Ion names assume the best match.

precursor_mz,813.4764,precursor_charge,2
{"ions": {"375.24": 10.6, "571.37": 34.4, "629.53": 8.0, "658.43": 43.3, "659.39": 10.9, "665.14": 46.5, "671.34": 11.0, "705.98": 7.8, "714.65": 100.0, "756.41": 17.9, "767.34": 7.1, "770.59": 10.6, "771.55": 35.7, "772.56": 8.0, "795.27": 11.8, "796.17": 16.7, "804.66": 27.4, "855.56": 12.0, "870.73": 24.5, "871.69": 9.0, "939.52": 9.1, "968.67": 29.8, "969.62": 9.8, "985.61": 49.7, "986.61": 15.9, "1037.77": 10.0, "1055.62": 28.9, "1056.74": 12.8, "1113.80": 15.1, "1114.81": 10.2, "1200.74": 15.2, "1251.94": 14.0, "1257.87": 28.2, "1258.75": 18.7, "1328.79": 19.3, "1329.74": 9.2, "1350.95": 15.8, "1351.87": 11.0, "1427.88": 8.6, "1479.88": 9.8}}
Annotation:
| m/z | ion |
|---|---|
| 375.24 | y3 +VEK |
| 571.37 | y5 +PV |
| 658.43 | y6 +S |
| 771.55 | y7 +I |
| 870.73 | y8 +V |
| 985.61 | y9 +D |
| 1113.80 | y10 +K |
| 1200.74 | y11 +S |
| 1257.87 | y12 +G |
| 629.53 | y12++ |
| 1328.79 | y13 +A |
| 665.14 | y13++ |
| 1427.88 | y14 +V |
| 714.65 | y14++ |
| 756.41 | b8 |
| 855.56 | b9 +V |
| 968.67 | b10 +I |
| 1055.62 | b11 +S |
| 1251.94 | b13 +PV |
| 1350.95 | b14 +V |
| 1479.88 | b15 +E |
| 804.66 | p-H2O++ |
| 659.39 | y6 13C |
| 772.56 | y7 13C |
| 871.69 | y8 13C |
| 969.62 | b10 13C |
| 986.61 | y9 13C |
| 1056.74 | b11 13C |
| 1114.81 | y10 13C |
| 1258.75 | y12 13C |
| 1329.74 | y13 13C |
| 1351.87 | b14 13C |
Proposed sequence: VVVAGSKDVISPVVEK 99%
Molecular formula: C73H128N18O23 | Mass error: -1.1 ppm | Explained intensity: 89% | Residues whose order the peaks leave open: P12-V13

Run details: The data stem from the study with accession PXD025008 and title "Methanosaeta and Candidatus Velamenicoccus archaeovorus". Conditions of this sample: run type: fraction series; organism: Methanosaeta and Candidatus Velamenicoccus archaeovorus (enrichment culture); material: cells; medium: methanogenic medium with limonene as carbon source; fraction: gel slice 02. Digest: trypsin. Tandem mass spectra were obtained on LTQ Orbitrap Velos by means of CID fragmentation. MS2 resolution: low (0.5 m/z tolerance).